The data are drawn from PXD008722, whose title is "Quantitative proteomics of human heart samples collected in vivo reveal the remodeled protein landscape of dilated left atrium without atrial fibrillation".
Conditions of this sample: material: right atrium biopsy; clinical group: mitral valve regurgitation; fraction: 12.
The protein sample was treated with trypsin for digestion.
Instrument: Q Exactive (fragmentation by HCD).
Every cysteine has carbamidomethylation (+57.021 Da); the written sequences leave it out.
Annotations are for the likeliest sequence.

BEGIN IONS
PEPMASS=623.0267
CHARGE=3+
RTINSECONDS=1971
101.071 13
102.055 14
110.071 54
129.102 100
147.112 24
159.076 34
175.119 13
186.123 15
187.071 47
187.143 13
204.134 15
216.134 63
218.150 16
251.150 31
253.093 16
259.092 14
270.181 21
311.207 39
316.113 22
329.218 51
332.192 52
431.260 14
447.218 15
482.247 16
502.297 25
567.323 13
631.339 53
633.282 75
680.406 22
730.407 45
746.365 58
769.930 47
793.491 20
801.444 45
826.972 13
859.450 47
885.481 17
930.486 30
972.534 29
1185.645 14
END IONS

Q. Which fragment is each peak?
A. Imm-E (102.06); y1-H2O (129.10); y1 (147.11); int GE-CO (159.08); y2-H2O (186.12); int GE (187.07); y2 (204.13); b2 (216.13); b3-H2O (311.21); b3 (329.22); y4 (332.19); y5 (447.22); int PAGKNV (567.32); y7 (633.28); y8 (746.37); y16++ (769.93); y9 (859.45); y10 (972.53); y12 (1185.65)

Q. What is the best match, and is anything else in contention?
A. SKLPAGKNVLLLGEDGAGK
Assignment confidence: 99%

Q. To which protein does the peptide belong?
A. Cytoplasmic dynein 1 light intermediate chain 1 (DYNC1LI1, Q9Y6G9), residues 62 to 80.

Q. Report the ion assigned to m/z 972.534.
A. The peak at m/z 972.534 is y10: the last 10 residues (LLLGEDGAGK), charge 1+.

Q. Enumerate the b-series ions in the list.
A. b2 and b3.

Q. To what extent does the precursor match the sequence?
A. Calc. m/z 623.0264, error +0.4 ppm.